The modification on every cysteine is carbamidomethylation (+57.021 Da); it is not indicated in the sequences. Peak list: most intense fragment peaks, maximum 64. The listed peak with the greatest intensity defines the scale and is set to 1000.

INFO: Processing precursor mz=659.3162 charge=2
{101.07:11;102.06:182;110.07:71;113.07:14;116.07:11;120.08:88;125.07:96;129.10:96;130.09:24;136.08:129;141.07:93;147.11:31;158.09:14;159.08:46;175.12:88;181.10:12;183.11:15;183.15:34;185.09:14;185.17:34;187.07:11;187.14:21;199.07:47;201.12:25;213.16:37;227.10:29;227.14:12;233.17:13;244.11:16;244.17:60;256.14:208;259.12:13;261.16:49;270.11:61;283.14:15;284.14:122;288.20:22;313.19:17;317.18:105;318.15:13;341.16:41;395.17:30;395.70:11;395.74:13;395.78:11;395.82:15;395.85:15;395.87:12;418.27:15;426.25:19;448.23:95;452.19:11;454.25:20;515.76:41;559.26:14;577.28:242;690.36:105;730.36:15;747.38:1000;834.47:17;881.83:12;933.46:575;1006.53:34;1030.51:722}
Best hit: ASEPWGIECLR, probability 99%
Modified residues: only the fixed ones | Matched intensity: 74% | Precursor neutral mass: 1316.618 Da | Residues whose order the peaks leave open: A1-S2
Peak labels: y6 (747.38) | y8 (1030.51) | y7 (933.46) | y4 (577.28) | int PW-CO (256.14) | imm. E (102.06) | int PW (284.14) | y5 (690.36) | y3 (448.23) | b2-H2O (141.07) | y1 (175.12) | b3-H2O (270.11) | b2 (159.08) | y8++ (515.76) | int PWG (341.16) | int EP (227.10) | y2 (288.20) | int PWGI (454.25) | int WG (244.11) | y6-NH3 (730.36) | y1-NH3 (158.09) | y4-H2O (559.26)

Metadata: Taxon: Schistosoma mansoni. Sample conditions: material: esophageal fragment; time: adult, 45 days after mouse infection. enzyme=trypsin.